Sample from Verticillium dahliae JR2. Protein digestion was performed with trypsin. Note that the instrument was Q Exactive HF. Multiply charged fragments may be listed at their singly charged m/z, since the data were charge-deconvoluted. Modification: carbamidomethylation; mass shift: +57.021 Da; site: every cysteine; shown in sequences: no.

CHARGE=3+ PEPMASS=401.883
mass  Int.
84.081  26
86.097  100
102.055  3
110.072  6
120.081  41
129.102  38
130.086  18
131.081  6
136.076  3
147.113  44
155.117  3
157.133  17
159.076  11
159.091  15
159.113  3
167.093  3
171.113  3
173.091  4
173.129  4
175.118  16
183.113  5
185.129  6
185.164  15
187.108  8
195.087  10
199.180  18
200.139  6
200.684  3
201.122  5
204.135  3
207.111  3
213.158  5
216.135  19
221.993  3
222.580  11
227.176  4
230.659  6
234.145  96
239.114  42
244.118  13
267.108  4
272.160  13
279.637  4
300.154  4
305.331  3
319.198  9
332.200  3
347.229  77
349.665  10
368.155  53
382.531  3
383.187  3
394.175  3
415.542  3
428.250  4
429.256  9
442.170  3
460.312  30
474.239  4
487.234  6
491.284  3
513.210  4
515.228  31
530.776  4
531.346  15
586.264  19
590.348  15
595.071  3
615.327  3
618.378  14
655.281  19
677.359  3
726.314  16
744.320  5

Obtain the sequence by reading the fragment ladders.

Converting the precursor at m/z 401.883 (3+) to neutral mass gives 1202.627 Da.

y series, reading in from the C-terminus, initial value water plus a proton (19.018):
y1 147.113: +128.095 = K
y2 234.145: +87.032 = S
y3 347.229: +113.084 = L/I
y4 460.312: +113.083 = L/I
y5 531.346: +71.034 = A
y6 618.378: +87.032 = S
The gap from the last y ion to the whole peptide (MH+) is 585.26, which corresponds to an unassigned stretch

Beginning at a proton (1.007), read the b ions from the N-terminus:
b2 239.114: +238.107 = a gap that fits H + T (order open)
b3 368.155: +129.041 = E
b4 515.228: +147.073 = F
b5 586.264: +71.036 = A
b7 744.320: +158.056 = a gap that fits A + S, or G + T (order open)

From these steps alone: {238.107}EFASALLSK. L is written for L/I.

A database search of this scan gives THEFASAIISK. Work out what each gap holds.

238.107 = TH (calculated 238.107)
The whole peptide comes to 1202.630 Da, against 1202.627 measured.

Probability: 99%
Ions assigned: 86.097 is L/I immonium, 234.145 is y2, 347.229 is y3, 368.155 is b3, 147.113 is y1, 239.114 is b2, 120.081 is F immonium, 129.102 is y1-H2O, 515.228 is b4, 460.312 is y4, 84.081 is K-NH3 immonium, 216.135 is y2-H2O, 586.264 is b5, 655.281 is b6-H2O, 199.180 is int(II-CO), 130.086 is y1-NH3, 157.133 is int(AI-CO), 726.314 is b7-H2O, 531.346 is y5, 618.378 is y6, 272.160 is int(SAI), 159.076 is int(AS), 230.659 is y4^2, 131.081 is int(AS-CO), 110.072 is H immonium, 185.129 is int(AI), 201.122 is int(IS), 183.113 is int(IS-H2O), 744.320 is b7, 267.108 is int(HE), 227.176 is int(II), 173.129 is int(IS-CO), 102.055 is E immonium